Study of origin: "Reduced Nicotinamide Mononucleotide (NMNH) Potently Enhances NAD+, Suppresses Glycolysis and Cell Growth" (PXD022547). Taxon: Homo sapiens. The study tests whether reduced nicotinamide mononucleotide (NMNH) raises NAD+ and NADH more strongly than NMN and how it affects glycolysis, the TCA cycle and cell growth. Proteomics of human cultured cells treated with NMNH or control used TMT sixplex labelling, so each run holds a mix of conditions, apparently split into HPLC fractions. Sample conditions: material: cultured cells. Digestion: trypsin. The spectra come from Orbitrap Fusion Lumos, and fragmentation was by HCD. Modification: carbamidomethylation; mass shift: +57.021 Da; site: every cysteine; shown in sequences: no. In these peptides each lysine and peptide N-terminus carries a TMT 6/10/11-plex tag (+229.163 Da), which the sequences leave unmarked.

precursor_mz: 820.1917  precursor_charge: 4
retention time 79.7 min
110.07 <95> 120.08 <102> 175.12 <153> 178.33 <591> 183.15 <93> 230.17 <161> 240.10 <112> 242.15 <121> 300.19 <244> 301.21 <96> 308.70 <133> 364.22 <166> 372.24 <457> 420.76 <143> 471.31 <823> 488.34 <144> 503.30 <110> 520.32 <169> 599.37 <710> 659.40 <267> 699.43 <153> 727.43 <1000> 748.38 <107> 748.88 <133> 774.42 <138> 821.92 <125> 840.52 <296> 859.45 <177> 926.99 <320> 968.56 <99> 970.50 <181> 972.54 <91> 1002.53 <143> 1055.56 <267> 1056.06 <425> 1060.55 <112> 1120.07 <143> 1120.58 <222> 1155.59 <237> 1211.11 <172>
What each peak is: y1 +R = 175.12; y4 +QSI = 503.30; y15^2+ = 926.99; y16^2+ +S = 970.50; y18^2+ +GL = 1055.56; y19^2+ +E = 1120.07; y20^2+ +A = 1155.59; b1 +A = 301.21; b2 +A = 372.24; b3 +V = 471.31; b4 +Q = 599.37; b5 +Q = 727.43; b6 +L = 840.52; y21-NH3^2+ = 1211.11; a5 = 699.43; int QL = 242.15; imm(H) = 110.07; imm(F) = 120.08; cleaved tag = 230.17; y18^2+ iso1 = 1056.06; y19^2+ iso1 = 1120.58
Candidate peptides:
- AAVQQLQAEGLSPRFHQLDIDDLQSIR (99%)
PTMs: only the fixed ones
Molecular formula: C140[13C]4H234N41[15N]O45
Matched intensity: 66%
Bonds covered: 13 of 26
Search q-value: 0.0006
Peptide ends: one end was not made by the enzyme